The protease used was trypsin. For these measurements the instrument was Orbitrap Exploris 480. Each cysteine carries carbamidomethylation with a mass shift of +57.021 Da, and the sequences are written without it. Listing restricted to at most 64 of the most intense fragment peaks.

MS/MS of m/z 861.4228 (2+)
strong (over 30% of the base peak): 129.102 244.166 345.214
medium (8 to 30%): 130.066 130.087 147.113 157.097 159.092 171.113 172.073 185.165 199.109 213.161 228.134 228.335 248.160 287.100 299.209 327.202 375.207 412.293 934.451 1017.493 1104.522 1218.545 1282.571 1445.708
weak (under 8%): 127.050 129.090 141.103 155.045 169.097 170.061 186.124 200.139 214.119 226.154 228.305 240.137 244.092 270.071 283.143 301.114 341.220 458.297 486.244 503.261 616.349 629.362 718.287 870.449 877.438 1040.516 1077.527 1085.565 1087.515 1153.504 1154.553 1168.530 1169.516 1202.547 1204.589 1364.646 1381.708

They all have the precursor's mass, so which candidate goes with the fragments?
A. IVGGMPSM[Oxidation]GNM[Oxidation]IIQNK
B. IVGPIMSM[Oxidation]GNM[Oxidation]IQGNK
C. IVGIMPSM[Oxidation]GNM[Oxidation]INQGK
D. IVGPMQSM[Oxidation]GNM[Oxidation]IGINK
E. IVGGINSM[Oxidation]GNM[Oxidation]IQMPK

Best fit: E
Compare the matched b and y ions: 3 for A, 2 for B, 2 for C, 2 for D and 11 for E.

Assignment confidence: 0.99
Labelled peaks:
147.11 y1
244.17 y2
375.21 y3
503.26 y4
616.35 y5
877.44 y7
934.45 y8
1168.53 y10
1282.57 y11
213.16 b2
327.20 b4
129.10 y1-H2O
130.09 y1-NH3
226.15 y2-H2O
486.24 y4-NH3
870.45 y8-CH4SO
1017.49 y9-CH4SO
1104.52 y10-CH4SO
1202.55 b12-NH3
185.17 a2
299.21 a4
214.12 internal VGG
228.13 internal GGI